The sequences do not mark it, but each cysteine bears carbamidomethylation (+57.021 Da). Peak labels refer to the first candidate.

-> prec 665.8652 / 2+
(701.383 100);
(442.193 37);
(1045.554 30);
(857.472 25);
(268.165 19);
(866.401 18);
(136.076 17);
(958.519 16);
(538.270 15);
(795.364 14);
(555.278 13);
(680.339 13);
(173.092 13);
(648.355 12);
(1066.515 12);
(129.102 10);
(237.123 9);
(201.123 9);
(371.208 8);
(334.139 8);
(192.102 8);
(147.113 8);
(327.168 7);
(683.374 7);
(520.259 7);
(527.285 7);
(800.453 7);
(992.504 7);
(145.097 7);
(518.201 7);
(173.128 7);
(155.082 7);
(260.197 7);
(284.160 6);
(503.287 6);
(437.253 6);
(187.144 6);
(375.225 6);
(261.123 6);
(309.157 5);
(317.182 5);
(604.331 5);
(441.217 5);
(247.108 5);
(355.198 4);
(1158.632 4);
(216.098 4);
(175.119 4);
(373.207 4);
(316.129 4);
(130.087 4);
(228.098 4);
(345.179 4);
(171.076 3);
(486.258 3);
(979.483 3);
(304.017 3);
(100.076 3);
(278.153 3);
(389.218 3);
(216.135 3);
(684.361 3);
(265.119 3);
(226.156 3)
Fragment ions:
129.102,y1-H2O
130.087,y1-NH3
145.097,a2
147.113,y1
155.082,b2-H2O
173.092,b2
173.128,internal IS-CO
201.123,internal IS
260.197,y2
268.165,b3-H2O
309.157,internal PTQ-H2O
327.168,internal PTQ
345.179,internal STGV
355.198,b4-H2O
373.207,b4
375.225,y3
442.193,internal PTQD
486.258,y4-NH3
503.287,y4
555.278,internal PTQDI
604.331,y5
683.374,y6-H2O
684.361,y6-NH3
701.383,y6
800.453,y7
857.472,y8
958.519,y9
1045.554,y10
1158.632,y11
Putative peptide: ATISTGVPTQDIK
Match probability: 99%
Modified residues: none
Calculated mass: 1329.7140 Da
Precursor error: +1.4 ppm
Matched intensity: 61%
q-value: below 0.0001
From protein: Flagellar hook-associated protein 2 (fliD, A0AAI8QGX7)
Protein's organism: Helicobacter cinaedi
Residues the ladder does not order: A1-T2

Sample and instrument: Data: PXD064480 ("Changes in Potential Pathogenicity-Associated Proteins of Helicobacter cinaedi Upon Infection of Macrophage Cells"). Sample organism: Helicobacter cinaedi CCUG 18818 = ATCC BAA-847. Sample details: strain: ATCC BAA-847. Protease used: trypsin. What were the spectra measured on? Q Exactive HF.